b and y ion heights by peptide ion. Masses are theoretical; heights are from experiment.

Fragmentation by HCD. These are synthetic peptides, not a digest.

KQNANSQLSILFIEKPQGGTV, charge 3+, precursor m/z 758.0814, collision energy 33
118.086	16	y(1)
219.134	17	y(2)
257.161	3	b(2)
322.162	8	b(6) 2+
386.191	9	b(7) 2+
442.241	6	b(4)
442.733	13	b(8) 2+
464.759	4	y(9) 2+
486.249	24	b(9) 2+
542.791	8	b(10) 2+
556.284	8	b(5)
558.288	100	y(6)
599.333	11	b(11) 2+
643.316	7	b(6)
672.867	4	b(12) 2+
686.383	42	y(7)
771.374	26	b(7)
815.426	46	y(8)
884.458	11	b(8)
928.510	35	y(9)
971.490	27	b(9)
1075.578	38	y(10)
1084.575	30	b(10)
1188.662	8	y(11)
1197.659	13	b(11)
1344.727	3	b(12)

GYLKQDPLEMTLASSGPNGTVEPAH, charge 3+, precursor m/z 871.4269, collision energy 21
156.077	12	y(1)
324.167	50	y(3)
327.166	9	y(6) 2+
453.209	25	y(4)
461.225	34	y(9) 2+
489.736	25	y(10) 2+
522.772	12	b(9) 2+
552.278	17	y(5)
576.768	25	y(12) 2+
588.292	11	b(10) 2+
612.286	17	y(13) 2+
638.816	58	b(11) 2+
695.358	29	b(12) 2+
705.357	17	b(6)
710.347	18	y(7)
730.876	81	b(13) 2+
774.392	37	b(14) 2+
817.908	23	b(15) 2+
846.419	27	b(16) 2+
915.493	10	b(8)
921.442	89	y(9)
978.464	100	y(10)
980.478	11	b(19) 2+
1044.536	26	b(9)
1065.496	65	y(11)
1080.536	16	b(21) 2+
1145.057	28	b(22) 2+
1152.528	81	y(12)
1175.577	13	b(10)
1223.565	73	y(13)
1276.624	18	b(11)
1389.708	10	b(12)
1460.745	10	b(13)

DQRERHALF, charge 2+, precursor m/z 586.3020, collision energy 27
166.086	2	y(1)
244.093	5	b(2)
279.170	1	y(2)
400.194	1	b(3)
411.702	1	b(6) 2+
447.220	1	b(7) 2+
464.759	1	y(7) 2+
487.266	2	y(4)
503.762	5	b(8) 2+
528.789	100	y(8) 2+
643.367	1	y(5)
685.338	1	b(5)

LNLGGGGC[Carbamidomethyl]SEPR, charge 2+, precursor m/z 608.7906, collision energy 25
175.119	1	y(1)
228.134	81	b(2)
272.172	22	y(2)
341.218	21	b(3)
398.240	7	b(4)
401.214	3	y(3)
410.174	3	y(8) 2+
438.685	3	y(9) 2+
455.261	2	b(5)
488.246	6	y(4)
495.227	52	y(10) 2+
512.283	1	b(6)
552.249	11	y(11) 2+
569.304	1	b(7)
648.277	4	y(5)
705.298	10	y(6)
729.335	1	b(8)
762.320	15	y(7)
819.341	39	y(8)
876.363	100	y(9)
945.409	4	b(10)
989.447	45	y(10)
1103.490	3	y(11)

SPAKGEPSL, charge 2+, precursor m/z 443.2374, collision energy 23
132.102	58	y(1)
185.092	32	b(2)
219.134	18	y(2)
256.129	9	b(3)
285.648	2	b(6) 2+
316.187	57	y(3)
334.174	48	b(7) 2+
351.195	1	y(7) 2+
377.690	76	b(8) 2+
384.224	10	b(4)
399.721	100	y(8) 2+
441.246	4	b(5)
445.229	1	y(4)
502.251	3	y(5)
570.288	85	b(6)
630.346	11	y(6)
667.341	15	b(7)
701.383	57	y(7)
754.373	91	b(8)
798.436	7	y(8)